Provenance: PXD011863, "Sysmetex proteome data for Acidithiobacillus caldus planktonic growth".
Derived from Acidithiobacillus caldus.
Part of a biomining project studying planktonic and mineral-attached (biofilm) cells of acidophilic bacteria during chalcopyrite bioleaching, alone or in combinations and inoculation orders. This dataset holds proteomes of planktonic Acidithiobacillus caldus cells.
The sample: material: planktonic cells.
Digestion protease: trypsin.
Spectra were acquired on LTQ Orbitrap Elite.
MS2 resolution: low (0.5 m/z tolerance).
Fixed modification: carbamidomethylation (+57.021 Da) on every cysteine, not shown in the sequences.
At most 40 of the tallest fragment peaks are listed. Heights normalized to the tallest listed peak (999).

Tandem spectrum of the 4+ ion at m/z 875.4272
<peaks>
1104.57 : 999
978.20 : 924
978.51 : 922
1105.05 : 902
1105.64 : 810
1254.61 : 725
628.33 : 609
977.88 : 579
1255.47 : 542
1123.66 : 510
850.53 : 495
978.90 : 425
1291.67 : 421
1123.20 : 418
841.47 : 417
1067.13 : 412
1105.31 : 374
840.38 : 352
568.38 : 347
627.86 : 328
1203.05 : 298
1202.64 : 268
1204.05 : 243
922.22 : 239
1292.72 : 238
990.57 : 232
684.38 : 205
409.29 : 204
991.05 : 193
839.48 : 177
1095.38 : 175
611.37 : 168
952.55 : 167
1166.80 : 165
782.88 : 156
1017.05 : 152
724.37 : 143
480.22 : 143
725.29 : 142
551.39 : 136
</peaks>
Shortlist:
#1 VSPLGNPAMPMPVPMPTLAMVLPGMEGMATAMMK | 90%
Modifications: none
Chemical formula: C152H256N36O41S8
Calculated mass: 3497.6819 Da
Mass error: -0.6 ppm
Bond coverage: 10 of 33
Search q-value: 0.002
Source protein: NADH dehydrogenase (BAE27_00985, A0A1E7YQV3)
Location: 56-89
Measured neutral mass: 3497.680 Da
Order not fixed by the main ion series: V1-N6, P7-M11, P12-V13, P14-M15, P16-M20, P23-E26, G27-T30, M32-K34
Peak annotations: y21^2+ 1104.57; y12 1254.61; y12 iso1 1255.47; b17-H2O^2+ or b9-NH3 850.53; b13 1291.67; b22^2+ 1123.20; y8 840.38; b6 568.38; y12^2+ 627.86; y23^2+ 1203.05; b13 iso1 1292.72; y19^2+ 990.57; y13^2+ 684.38; y3 409.29; a9 839.48; y9-NH3 952.55; b20^2+ 1017.05; y4 480.22